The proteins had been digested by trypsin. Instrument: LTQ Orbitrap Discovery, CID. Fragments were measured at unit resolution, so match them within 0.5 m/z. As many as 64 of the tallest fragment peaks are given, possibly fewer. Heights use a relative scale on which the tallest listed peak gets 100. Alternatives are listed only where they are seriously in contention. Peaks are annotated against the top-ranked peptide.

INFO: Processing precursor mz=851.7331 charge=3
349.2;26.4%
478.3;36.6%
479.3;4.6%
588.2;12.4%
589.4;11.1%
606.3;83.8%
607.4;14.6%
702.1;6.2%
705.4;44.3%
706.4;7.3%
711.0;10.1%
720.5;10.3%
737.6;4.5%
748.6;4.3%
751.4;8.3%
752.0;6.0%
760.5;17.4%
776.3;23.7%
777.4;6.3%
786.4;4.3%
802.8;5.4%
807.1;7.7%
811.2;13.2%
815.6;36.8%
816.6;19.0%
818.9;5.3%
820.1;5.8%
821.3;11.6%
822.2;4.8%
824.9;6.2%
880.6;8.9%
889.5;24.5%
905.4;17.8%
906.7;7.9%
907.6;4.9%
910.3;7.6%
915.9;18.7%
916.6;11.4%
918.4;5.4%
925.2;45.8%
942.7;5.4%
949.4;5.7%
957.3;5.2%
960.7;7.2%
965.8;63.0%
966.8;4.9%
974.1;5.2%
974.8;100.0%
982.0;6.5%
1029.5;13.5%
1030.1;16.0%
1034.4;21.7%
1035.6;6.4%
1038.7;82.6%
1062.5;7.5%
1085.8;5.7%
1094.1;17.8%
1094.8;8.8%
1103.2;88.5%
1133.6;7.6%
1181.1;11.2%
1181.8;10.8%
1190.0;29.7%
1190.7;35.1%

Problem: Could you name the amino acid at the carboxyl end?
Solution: It is arginine (R).

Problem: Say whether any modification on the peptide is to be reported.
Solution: Yes, report oxidation on M2 and propionamide on C20.

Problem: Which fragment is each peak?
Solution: b17(2+) = 974.8; b19(2+) = 1103.2; y4 = 606.3; b18(2+) = 1038.7; b16(2+) = 925.2; y5 = 705.4; y3 = 478.3; b20(2+) = 1190.0; y2 = 349.2; b15(2+) = 889.5; y6 = 776.3; y8 = 1034.4; b19-H2O(2+) = 1094.1; y7 = 905.4; b13(2+) = 760.5; b18-H2O(2+) = 1029.5; y4-H2O = 588.2; b7 = 821.3; b20-H2O(2+) = 1181.1; b6 = 720.5; b12(2+) = 711.0; b15-H2O(2+) = 880.6; b13-H2O(2+) = 751.4; y9 = 1133.6; b9 = 1062.5; y5 iso1 = 706.4; y6 iso1 = 777.4; b14(2+) = 824.9; b8 = 949.4; y16(2+) = 974.1; b7 iso1 = 822.2; y3 iso1 = 479.3

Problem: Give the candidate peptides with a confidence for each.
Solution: {"KM(ox)ESDLTQLQTEVEEAVQEC(pam)R": 0.90}

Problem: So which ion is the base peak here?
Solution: The ion at m/z 974.8 is b17(2+), corresponding to the first 17 residues (KMESDLTQLQTEVEEAV), charge 2+.